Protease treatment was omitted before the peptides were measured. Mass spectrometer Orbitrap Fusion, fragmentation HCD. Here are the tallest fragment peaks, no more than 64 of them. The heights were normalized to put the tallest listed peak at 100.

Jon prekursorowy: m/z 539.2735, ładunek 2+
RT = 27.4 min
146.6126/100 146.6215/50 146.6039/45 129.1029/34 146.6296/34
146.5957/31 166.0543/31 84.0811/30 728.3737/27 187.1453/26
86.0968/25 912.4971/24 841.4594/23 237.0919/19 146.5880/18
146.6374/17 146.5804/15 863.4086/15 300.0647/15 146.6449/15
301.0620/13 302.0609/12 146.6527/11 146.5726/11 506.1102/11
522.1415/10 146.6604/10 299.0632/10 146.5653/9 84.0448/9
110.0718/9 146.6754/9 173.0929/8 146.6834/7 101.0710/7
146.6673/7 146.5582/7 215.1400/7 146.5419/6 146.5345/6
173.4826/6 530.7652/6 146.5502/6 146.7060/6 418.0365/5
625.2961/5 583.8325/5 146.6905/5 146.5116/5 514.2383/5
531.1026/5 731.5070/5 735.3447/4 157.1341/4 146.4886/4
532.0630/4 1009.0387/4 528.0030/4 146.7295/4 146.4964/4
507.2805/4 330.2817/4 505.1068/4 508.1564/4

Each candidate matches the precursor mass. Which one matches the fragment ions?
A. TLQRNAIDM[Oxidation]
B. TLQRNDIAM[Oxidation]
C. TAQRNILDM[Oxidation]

B fits best. Per candidate, the matched b and y ions number 5 for A, 8 for B and 3 for C.

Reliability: confident
Annotation:
166.0543: y1
237.0919: y2
735.3447: y6
863.4086: y7
215.1400: b2
728.3737: b6
841.4594: b7
912.4971: b8
173.0929: y2-CH4SO
187.1453: a2
530.7652: precursor-NH3 2+
514.2383: QRND internal
84.0448: Q-NH3 immonium
86.0968: L/I immonium
101.0710: Q immonium